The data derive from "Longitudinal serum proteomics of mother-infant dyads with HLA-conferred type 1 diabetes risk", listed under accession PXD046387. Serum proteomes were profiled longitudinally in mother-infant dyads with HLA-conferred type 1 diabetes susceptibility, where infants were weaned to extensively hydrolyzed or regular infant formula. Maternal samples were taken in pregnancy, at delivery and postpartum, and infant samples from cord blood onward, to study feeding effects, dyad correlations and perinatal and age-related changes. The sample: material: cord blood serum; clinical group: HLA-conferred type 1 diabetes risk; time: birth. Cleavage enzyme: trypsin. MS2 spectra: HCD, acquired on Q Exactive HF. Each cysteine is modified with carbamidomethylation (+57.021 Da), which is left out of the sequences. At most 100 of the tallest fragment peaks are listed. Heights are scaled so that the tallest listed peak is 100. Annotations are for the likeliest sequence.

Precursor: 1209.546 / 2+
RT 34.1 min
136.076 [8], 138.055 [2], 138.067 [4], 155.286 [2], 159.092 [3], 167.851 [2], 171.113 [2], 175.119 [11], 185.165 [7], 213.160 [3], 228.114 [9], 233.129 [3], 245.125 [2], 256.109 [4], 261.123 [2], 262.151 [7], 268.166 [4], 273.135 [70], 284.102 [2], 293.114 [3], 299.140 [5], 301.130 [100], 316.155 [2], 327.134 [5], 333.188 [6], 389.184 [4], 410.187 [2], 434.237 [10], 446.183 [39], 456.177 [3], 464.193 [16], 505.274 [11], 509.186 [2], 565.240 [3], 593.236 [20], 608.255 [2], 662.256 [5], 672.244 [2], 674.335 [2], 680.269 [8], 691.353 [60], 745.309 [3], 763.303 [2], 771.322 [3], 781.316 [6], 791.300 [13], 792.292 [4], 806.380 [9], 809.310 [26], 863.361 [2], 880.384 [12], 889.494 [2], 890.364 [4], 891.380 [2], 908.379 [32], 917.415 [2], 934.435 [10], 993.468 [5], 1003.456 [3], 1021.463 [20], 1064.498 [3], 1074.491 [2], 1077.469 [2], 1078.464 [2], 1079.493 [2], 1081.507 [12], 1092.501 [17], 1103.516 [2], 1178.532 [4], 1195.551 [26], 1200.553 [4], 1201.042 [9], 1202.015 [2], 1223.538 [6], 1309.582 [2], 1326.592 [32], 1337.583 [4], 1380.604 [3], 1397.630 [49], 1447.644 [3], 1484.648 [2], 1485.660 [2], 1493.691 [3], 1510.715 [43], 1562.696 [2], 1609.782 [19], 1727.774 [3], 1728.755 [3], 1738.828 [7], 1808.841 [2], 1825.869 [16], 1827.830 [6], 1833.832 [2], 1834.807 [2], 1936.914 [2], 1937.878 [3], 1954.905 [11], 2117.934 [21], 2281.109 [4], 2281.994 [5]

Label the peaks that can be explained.
175.119: y1 +R | 262.151: y2 +S | 333.188: y3 +A | 434.237: y4 +T | 505.274: y5 +A | 691.353: y6 +W | 806.380: y7 +D | 934.435: y8 +Q | 1081.507: y9 +F | 1195.551: y10 +N | 1326.592: y11 +M | 1397.630: y12 +A | 1510.715: y13 +L | 1609.782: y14 +V | 1738.828: y15 +E | 1825.869: y16 +S | 1954.905: y17 +E | 301.130: b2 +HY | 464.193: b3 +Y | 593.236: b4 +E | 680.269: b5 +S | 809.310: b6 +E | 908.379: b7 +V | 1021.463: b8 +L | 1092.501: b9 +A | 1223.538: b10 +M | 1337.583: b11 +N | 1484.648: b12 +F | 245.125: y2-NH3 | 917.415: y8-NH3 | 1178.532: y10-NH3 | 1380.604: y12-NH3 | 1493.691: y13-NH3 | 1808.841: y16-NH3 | 1937.878: y17-NH3 | 446.183: b3-H2O | 662.256: b5-H2O | 791.300: b6-H2O | 890.364: b7-H2O | 1003.456: b8-H2O | 1074.491: b9-H2O | 273.135: a2 | 565.240: a4 | 781.316: a6 | 880.384: a7 | 993.468: a8 | 1309.582: a11 | 1201.042: prec-NH3++ | 185.165: internal VL-CO | 213.160: internal VL | 293.114: internal YE | 299.140: internal YY-CO | 327.134: internal YY | 456.177: internal YYE | 509.186: internal YESE | 136.076: Imm-Y | 159.092: Imm-W | 1485.660: b12 isotope

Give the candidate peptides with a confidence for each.
HYYESEVLAMNFQDWATASR
Confidence: 99%

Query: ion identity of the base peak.
m/z: 301.130 | Ion: b2 | Description: the first 2 residues (HY), charge 1+

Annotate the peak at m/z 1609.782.
What appears at m/z 1609.782 is y14, namely the last 14 residues (VLAMNFQDWATASR), charge 1+.